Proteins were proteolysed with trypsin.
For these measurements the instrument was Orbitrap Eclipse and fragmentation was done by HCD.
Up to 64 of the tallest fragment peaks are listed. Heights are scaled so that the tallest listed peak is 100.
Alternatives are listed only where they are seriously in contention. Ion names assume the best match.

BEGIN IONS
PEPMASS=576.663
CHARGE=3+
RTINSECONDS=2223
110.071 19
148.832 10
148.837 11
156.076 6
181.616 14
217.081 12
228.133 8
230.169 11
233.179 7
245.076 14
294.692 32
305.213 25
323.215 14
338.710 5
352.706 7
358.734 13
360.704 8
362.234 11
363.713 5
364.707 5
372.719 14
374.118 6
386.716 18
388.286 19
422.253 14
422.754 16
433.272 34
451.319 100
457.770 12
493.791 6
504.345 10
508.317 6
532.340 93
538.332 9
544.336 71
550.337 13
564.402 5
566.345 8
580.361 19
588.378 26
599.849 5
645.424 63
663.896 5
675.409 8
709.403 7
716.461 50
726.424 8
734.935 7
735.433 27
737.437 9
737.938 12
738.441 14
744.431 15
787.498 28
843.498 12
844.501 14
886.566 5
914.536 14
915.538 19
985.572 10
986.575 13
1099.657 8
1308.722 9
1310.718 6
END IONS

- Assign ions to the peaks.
  451.319 y1; 588.378 y2; 294.692 y2++; 675.409 y3; 362.234 b1; 433.272 b2; 532.340 b3; 645.424 b4; 716.461 b5; 787.498 b6; 886.566 b7; 744.431 y4-H3PO4; 372.719 y4-H3PO4++; 843.498 y5-H3PO4; 422.253 y5-H3PO4++; 914.536 y6-H3PO4; 457.770 y6-H3PO4++; 985.572 y7-H3PO4; 504.345 a3; 110.071 imm. H; 305.213 whole tag

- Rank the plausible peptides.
  (tmtpro)-GAVLAAVS(ph)SHK(tmtpro)
ID confidence: high, 95%

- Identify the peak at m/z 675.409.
  What appears at m/z 675.409 is y3, namely the last 3 residues (SHK), charge 1+.

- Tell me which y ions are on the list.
  y1, y2 and y3.

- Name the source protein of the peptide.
  Peripheral plasma membrane protein CASK (CASK, O14936), residues 306 to 316.